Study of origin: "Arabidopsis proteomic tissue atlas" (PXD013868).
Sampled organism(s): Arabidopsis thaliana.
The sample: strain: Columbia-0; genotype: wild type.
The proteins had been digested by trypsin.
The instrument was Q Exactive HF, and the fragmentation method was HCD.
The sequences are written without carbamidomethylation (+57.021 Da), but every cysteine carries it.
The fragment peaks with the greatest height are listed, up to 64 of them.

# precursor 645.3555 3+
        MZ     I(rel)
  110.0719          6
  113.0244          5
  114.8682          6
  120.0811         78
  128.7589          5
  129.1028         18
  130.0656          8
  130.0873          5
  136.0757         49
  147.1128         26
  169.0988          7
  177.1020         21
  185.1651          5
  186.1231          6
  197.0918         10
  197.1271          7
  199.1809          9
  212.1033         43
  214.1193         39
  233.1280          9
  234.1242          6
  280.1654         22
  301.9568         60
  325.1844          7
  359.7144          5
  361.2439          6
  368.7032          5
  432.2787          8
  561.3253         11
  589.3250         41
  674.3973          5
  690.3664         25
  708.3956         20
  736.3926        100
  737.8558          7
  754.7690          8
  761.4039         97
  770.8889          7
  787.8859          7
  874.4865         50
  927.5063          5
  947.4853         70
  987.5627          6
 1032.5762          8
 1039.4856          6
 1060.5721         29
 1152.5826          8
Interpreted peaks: {"147.1128": "y1+ +K", "361.2439": "y3+ +TL", "432.2787": "y4+ +A", "561.3253": "y5+ +E", "690.3664": "y6+ +E", "761.4039": "y7+ +A", "874.4865": "y8+ +L", "987.5627": "y9+ +I", "589.3250": "b4+", "736.3926": "b5+ +F", "368.7032": "b5++", "947.4853": "b7+ +PN", "1060.5721": "b8+ +I", "129.1028": "y1-H2O+", "130.0873": "y1-NH3+", "120.0811": "b2-NH3++", "708.3956": "a5+", "1032.5762": "a8+", "212.1033": "int(PN)", "325.1844": "int(PNI)"}
Best candidate: RVWFFPNILAEEATLK, probability 0.99
Modifications: none
Formula: C93H140N22O23
Precursor error: -0.8 ppm
Intensity explained: 66%
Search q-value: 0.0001
Observed mass: 1933.045 Da
Order not shown by the fragments: R1-F4, P6-N7, T14-L15